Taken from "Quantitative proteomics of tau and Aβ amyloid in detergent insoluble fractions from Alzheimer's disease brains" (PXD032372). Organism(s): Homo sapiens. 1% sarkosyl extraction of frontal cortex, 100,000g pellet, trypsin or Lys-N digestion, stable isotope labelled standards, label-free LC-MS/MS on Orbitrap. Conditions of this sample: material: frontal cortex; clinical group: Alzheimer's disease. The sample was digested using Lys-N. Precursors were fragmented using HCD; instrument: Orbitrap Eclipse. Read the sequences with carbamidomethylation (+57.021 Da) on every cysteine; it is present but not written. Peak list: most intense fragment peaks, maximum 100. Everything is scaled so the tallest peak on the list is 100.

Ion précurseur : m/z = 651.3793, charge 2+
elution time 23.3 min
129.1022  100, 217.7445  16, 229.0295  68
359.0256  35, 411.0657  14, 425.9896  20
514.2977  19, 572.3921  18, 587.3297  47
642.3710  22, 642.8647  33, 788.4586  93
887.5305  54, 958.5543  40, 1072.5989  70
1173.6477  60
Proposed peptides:
- KTNAVSEIKRVG | 0.99
Molecular formula: C55H100N18O18
Calculated monoisotopic mass: 1300.7463 Da
Explained intensity: 64%
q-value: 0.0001
Taxon: Homo sapiens
Assigned peaks:
514.2977	b5
572.3921	y5
587.3297	y11(2+)
642.3710	precursor-18(2+)
642.8647	precursor-17(2+)
788.4586	y7
887.5305	y8
958.5543	y9
1072.5989	y10
1173.6477	y11